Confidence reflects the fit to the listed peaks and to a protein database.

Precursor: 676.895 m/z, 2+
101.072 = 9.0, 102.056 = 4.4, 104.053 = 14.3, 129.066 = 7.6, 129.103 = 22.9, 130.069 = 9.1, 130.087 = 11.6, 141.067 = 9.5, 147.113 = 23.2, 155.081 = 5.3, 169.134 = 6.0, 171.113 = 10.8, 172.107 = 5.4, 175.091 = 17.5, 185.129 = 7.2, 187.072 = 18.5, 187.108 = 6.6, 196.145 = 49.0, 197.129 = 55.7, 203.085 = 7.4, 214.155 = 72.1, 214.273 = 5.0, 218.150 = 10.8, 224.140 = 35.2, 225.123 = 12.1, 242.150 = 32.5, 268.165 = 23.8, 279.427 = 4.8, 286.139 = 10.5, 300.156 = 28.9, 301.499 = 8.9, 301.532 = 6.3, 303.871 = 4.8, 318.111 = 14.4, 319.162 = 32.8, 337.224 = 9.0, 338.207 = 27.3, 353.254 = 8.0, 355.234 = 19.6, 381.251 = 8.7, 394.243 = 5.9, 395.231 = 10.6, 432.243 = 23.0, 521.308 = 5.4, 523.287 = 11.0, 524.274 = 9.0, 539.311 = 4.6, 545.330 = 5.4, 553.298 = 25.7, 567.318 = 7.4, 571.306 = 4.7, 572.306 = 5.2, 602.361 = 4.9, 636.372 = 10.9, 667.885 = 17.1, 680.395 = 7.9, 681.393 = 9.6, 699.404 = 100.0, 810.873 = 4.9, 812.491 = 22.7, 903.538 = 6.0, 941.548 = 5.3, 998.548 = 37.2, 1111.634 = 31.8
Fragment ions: y1 = 147.113 | y3 = 319.162 | y4 = 432.243 | y5 = 545.330 | y6 = 602.361 | y7 = 699.404 | y8 = 812.491 | y10 = 998.548 | y11 = 1111.634 | b2 = 242.150 | b3 = 355.234 | y1-H2O = 129.103 | y1-NH3 = 130.087 | y7-H2O = 681.393 | b2-H2O = 224.140 | b2-NH3 = 225.123 | b3-H2O = 337.224 | b3-NH3 = 338.207 | b4-H2O = 394.243 | b4-NH3 = 395.231 | b5-H2O = 523.287 | b5-NH3 = 524.274 | b6-H2O = 636.372 | b9-H2O = 903.538 | a1 = 101.072 | a2 = 214.155 | precursor-H2O++ = 667.885 | internal-PG = 155.081 | internal-LG = 171.113 | internal-GE = 187.072 | internal-LPG = 268.165 | internal-IGD = 286.139 | internal-LGE = 300.156 | internal-LPGL = 381.251 | internal-PGLIGD = 553.298 | E immonium = 102.056
Possible identities: {"QLLGELPGLIGDK": 0.99}
Explained intensity: 71% | Bonds covered: 9 of 12 | Neutral mass: 1351.775 Da | Residues whose order the peaks leave open: Q1-L2, G4-E5, G11-D12

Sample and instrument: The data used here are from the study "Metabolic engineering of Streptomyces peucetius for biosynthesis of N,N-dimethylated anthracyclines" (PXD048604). Sample: Streptomyces peucetius subsp. caesius. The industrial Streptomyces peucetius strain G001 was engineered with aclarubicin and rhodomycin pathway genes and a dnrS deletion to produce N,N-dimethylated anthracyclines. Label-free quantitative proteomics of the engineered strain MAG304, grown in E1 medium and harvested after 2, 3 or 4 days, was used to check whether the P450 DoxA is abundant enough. The peptides result from digestion with trypsin. MS2 spectra: HCD, acquired on Q Exactive HF.